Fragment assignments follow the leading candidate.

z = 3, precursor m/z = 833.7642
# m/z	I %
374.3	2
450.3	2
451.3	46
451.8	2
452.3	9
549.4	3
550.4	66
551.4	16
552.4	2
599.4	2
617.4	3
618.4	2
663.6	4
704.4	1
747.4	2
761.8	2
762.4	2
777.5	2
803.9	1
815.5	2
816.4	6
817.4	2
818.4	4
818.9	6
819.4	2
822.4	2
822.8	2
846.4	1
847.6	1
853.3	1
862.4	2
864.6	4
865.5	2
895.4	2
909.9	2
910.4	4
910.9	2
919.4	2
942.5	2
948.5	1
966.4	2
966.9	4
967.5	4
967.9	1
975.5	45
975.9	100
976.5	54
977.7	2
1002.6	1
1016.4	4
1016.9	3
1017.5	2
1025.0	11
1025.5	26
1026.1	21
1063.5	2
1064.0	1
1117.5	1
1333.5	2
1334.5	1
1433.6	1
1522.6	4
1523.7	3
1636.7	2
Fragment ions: 451.3 y1 | 550.4 y2 | 551.4 y2 iso1 | 599.4 b6-H2O | 617.4 b6 | 663.6 y3 | 777.5 y4 | 816.4 b8-NH3 | 817.4 b8-NH3 iso1 | 818.4 b15++ | 864.6 y5 | 865.5 y5 iso1 | 966.4 b18-H2O++ | 975.9 b18++ | 1025.0 b19++ | 1026.1 y16-H2O++ | 1522.6 b14 | 1523.7 b14 iso1
Possible identities: {"FIIGSVSEDNSEDEISNLVK[TMTpro]": "almost certain, 99%"}
Mods: a TMTpro tag on K20
Molecular formula: C102[13C]7H176N24[15N]2O40
Precursor error: -0.2 ppm
Protein: Acetyl-CoA carboxylase 1 (ACACA, Q13085)
Location: 19-38
Taxon: Homo sapiens
Measured neutral mass: 2498.271 Da
Residues whose order the peaks leave open: F1-V6, S7-E14

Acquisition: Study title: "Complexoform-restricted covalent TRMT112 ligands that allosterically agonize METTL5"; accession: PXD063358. Derived from Homo sapiens. The protein sample was treated with trypsin for digestion. For these spectra the fragmentation method was CID. Fragment m/z values are accurate only to about 0.5.